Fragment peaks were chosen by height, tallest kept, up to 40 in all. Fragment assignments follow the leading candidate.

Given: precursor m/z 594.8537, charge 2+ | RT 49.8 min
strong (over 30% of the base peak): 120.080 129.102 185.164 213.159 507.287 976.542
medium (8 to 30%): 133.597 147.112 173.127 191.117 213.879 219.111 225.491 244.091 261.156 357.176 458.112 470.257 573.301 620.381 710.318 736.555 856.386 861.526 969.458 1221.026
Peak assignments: {"120.080": "imm. F", "129.102": "y1-H2O", "147.112": "y1", "185.164": "a2", "213.159": "b2", "244.091": "internal DQ", "261.156": "y2", "357.176": "internal LDQ", "470.257": "internal LDQL", "507.287": "y4", "620.381": "y5", "861.526": "y7", "976.542": "y8"}
Best hit: VLDQLLFVNK, probability 0.99
Mods: none; Elemental formula: C56H93N13O15; Mass error: +1.2 ppm; Cleavages seen: 6 of 9; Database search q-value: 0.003; Source protein: Leucine-rich repeat-containing protein (C56A3.5, Q18877); Position in protein: 247-256; Species: Caenorhabditis elegans; Observed mass: 1187.693 Da

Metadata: The sample derives from Caenorhabditis elegans. Conditions of this sample: material: embryos; treatment: heat stress (26 °C); extract: GFP-Trap immunoprecipitation. The digesting enzyme was trypsin. Spectra from Orbitrap Exploris 480, fragmentation method HCD.